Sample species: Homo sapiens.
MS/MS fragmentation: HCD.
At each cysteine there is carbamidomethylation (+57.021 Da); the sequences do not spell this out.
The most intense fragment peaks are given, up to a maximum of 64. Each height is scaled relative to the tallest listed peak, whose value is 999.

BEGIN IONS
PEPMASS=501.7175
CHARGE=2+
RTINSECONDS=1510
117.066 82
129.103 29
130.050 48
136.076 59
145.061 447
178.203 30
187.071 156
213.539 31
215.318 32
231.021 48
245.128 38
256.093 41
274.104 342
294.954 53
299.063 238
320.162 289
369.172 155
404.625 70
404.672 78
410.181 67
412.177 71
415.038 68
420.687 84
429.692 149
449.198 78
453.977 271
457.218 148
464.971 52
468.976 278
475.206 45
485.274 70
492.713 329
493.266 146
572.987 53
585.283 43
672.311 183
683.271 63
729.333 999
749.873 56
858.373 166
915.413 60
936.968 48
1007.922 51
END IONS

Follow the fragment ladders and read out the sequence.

The precursor is at m/z 501.7175, its charge is 2+, and its neutral mass is 1001.420 Da.

y ions read from the C-terminal end; the starting point is water plus a proton (19.018):
y 320.162: +301.144 = a gap, left open
y 457.218: +137.056 = H
y 585.283: +128.065 = Q
y 672.311: +87.028 = S
y 729.333: +57.022 = G
y 858.373: +129.040 = E
y 915.413: +57.040 = G
The last y ion falls 87.01 short of MH+, which corresponds to S

b fragments, read from the N-terminus, starting with one proton (1.007):
b2 145.061: +144.054 = a gap that fits G + S (order open)
b3 274.104: +129.043 = E
b 683.271: +409.167 = a gap, left open
MH+ - H2O - last b ion: 301.15 = a gap, left open

Sequence with mass gaps: SGEGSQH[gap 301.144].

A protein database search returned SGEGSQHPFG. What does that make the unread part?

PFG weighs 301.143, for the gap of 301.144.
Its calculated mass is 1001.420 Da, and the precursor gives 1001.420.

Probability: 0.99
Peak labels: 729.333 [y_7], 145.061 [b_2], 274.104 [b_3], 492.713 [p-H2O++], 320.162 [y_3], 672.311 [y_6], 858.373 [y_8], 187.071 [int GE], 429.692 [y_8++], 457.218 [y_4], 420.687 [y_8-H2O++], 117.066 [a_2], 449.198 [y_9-H2O++], 410.181 [int GSQH], 683.271 [b_7], 915.413 [y_9], 585.283 [y_5], 256.093 [b_3-H2O], 245.128 [int PF]